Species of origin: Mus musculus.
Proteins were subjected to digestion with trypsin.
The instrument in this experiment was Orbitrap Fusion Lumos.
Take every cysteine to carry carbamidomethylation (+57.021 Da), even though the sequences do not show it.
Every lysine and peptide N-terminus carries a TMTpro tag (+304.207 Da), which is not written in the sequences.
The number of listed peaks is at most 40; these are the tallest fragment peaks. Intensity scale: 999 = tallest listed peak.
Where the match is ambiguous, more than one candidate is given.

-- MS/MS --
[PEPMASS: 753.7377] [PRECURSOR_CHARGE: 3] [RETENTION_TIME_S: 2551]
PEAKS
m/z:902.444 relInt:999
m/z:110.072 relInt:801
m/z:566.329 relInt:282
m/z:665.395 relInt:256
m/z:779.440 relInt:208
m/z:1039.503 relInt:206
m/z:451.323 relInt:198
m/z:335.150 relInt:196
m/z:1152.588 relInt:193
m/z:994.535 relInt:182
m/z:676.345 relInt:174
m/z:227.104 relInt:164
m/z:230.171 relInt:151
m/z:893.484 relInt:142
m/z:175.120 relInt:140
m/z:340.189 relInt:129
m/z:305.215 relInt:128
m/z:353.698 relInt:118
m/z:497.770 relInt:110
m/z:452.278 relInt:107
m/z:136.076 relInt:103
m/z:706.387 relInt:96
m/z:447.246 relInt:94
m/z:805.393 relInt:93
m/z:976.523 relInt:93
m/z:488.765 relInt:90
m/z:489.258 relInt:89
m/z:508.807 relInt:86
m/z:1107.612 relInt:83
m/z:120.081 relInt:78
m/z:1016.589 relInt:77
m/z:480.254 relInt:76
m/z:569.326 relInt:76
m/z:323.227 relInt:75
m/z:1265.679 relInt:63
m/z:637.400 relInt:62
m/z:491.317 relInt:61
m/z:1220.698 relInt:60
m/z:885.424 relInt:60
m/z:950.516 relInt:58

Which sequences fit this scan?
{"FNVNNTILHPEIVECR": "99%"}

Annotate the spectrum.
110.07 is H immonium; 120.08 is F immonium; 175.12 is y1; 227.10 is int PE; 305.22 is cleaved tag; 335.15 is y2; 340.19 is int PEI; 452.28 is b1; 566.33 is b2; 637.40 is a3; 665.40 is b3; 676.35 is y5; 779.44 is b4; 805.39 is y6; 885.42 is y7-NH3; 893.48 is b5; 902.44 is y7; 976.52 is b6-H2O; 994.54 is b6; 1039.50 is y8; 1107.61 is b7; 1152.59 is y9; 1220.70 is b8; 1265.68 is y10

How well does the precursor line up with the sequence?
By calculation the m/z is 753.7340, which means an error of +4.9 ppm.

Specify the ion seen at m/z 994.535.
The ion observed at m/z 994.535 is b6. It represents the first 6 residues (FNVNNT), charge 1+.

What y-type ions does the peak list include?
y1, y2, y5, y6, y7, y8, y9 and y10.